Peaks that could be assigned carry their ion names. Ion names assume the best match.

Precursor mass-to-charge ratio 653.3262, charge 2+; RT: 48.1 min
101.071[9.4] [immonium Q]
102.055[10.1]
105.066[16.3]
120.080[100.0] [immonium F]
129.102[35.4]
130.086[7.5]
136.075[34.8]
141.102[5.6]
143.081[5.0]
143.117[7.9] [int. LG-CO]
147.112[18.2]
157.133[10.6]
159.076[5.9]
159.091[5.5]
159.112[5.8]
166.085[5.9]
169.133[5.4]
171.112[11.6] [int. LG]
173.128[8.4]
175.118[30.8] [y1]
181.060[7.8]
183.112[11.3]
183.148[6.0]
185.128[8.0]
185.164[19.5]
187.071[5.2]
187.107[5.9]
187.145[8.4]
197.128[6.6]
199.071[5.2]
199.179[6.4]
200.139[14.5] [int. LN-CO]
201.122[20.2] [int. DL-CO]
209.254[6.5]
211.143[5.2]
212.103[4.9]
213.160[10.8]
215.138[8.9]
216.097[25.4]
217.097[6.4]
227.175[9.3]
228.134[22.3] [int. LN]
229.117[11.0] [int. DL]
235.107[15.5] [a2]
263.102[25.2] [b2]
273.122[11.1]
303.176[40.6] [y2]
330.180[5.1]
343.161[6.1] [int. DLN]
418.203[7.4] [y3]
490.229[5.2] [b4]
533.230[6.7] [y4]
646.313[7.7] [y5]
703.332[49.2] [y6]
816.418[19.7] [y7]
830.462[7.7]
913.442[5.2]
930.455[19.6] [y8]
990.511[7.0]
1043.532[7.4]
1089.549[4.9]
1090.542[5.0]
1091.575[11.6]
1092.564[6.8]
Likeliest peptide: FDLNLGLDN[Deamidated]QR (0.99)
Mods: deamidation on N9
Chemical formula: C56H88N16O20
Calculated mass: 1304.6361 Da
Precursor mass error: +1.4 ppm
Cleavages seen: 9 of 10
Measured neutral mass: 1304.638 Da
Order taken from the database: F1-D2

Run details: Conditions of this sample: organism: Homo sapiens; material: dental calculus; extract: EDTA demineralization, FASP tryptic digest. Proteins were digested with trypsin. Source instrument: Q Exactive HF.